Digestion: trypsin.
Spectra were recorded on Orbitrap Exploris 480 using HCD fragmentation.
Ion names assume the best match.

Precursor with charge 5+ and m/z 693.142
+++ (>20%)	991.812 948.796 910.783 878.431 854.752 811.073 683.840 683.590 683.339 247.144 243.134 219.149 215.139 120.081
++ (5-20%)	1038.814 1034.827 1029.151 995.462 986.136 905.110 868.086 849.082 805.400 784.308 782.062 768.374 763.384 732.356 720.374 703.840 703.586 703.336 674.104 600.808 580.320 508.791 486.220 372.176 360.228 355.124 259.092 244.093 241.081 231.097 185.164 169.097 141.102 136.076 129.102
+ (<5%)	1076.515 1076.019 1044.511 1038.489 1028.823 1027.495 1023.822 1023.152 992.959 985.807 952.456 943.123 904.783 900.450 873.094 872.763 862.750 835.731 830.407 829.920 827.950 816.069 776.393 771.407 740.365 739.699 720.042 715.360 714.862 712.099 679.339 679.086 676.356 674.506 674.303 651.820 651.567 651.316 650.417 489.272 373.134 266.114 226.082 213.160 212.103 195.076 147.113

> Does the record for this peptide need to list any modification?
No, none to report.

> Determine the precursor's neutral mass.
It comes to 3460.674 Da, via (m/z − 1.00728) × 5.

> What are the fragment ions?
{"Imm-F": 120.081, "y(1)-H2O": 129.102, "Imm-Y": 136.076, "PA-CO internal": 141.102, "y(1)": 147.113, "PA internal": 169.097, "VI-CO internal": 185.164, "NP internal": 212.103, "VI internal": 213.160, "IE-CO internal": 215.139, "a(2)": 219.149, "EN-H2O internal": 226.082, "EE-CO internal": 231.097, "EE-H2O internal": 241.081, "IE internal": 243.134, "EN internal": 244.093, "b(2)": 247.144, "EE internal": 259.092, "EEN-H2O internal": 355.124, "b(3)": 360.228, "IEE internal": 372.176, "EEN internal": 373.134, "IEEN internal": 486.220, "b(4)": 489.272, "y(4)": 580.320, "y(9) 2+": 600.808, "y(16) 3+": 676.356, "y(11) 2+": 714.862, "y(11) 2+ 13C": 715.360, "y(17) 3+": 720.042, "y(17) 3+ 13C": 720.374, "b(6)": 732.356, "y(12) 2+": 771.407, "y(19) 3+": 782.062, "y(20) 3+": 811.073, "y(13) 2+": 827.950, "y(21) 3+": 854.752, "y(22) 3+": 878.431, "b(8)": 900.450, "y(23) 3+": 910.783, "y(24) 3+": 948.796, "y(25) 3+": 991.812, "y(26) 3+": 1034.827, "y(8)": 1044.511}

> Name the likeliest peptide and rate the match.
  FVIEENPAMSGEMSREIILDRYSVDNYRK: firm, 99%

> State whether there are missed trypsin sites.
The peptide has 3, after R15, R21 and R28.